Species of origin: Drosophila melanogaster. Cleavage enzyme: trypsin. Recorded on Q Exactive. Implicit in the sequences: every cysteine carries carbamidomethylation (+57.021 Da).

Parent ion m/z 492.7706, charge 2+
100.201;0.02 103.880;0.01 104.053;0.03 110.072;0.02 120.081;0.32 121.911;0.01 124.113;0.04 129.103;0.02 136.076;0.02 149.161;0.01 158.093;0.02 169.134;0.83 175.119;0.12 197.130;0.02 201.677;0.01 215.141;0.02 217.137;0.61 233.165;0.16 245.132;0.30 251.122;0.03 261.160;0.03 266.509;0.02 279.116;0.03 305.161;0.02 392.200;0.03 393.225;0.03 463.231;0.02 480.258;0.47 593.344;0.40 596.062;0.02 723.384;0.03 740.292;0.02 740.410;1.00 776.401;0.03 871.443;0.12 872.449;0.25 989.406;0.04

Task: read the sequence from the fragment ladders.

A neutral mass of 983.527 Da follows from the precursor at m/z 492.7706 with charge 2+.

y ions read from the C-terminal end; the starting point is water plus a proton (19.018):
y1 175.119: +156.101 = R
y3 393.225: +218.106 = a gap that fits A + F (order open)
y4 480.258: +87.033 = S
y5 593.344: +113.086 = L/I
y6 740.410: +147.066 = F
y7 871.443: +131.033 = M
Step from the final y ion to the whole peptide (MH+): 113.09 = L/I

b series, reading in from the N-terminus, initial value a proton (1.007):
b2 245.132: +244.125 = a gap that fits F + P, or L/I + M (order open)
b3 392.200: +147.068 = F

These singly charged ions give only part of the sequence: LMFLS<218.106>R. L = Leu or Ile.

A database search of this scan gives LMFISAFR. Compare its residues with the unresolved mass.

218.106 = AF (calculated 218.106)
Peptide mass: 983.526 Da (calculated).

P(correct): 99%
Annotated peaks: immonium M = 104.053 | immonium F = 120.081 | y1-NH3 = 158.093 | y1 = 175.119 | a2 = 217.137 | internal FI-CO = 233.165 | b2 = 245.132 | internal MF-CO = 251.122 | internal FI = 261.160 | internal MF = 279.116 | y2-NH3 = 305.161 | b3 = 392.200 | y3 = 393.225 | y4-NH3 = 463.231 | y4 = 480.258 | y5 = 593.344 | y6-NH3 = 723.384 | y6 = 740.410 | y7 = 871.443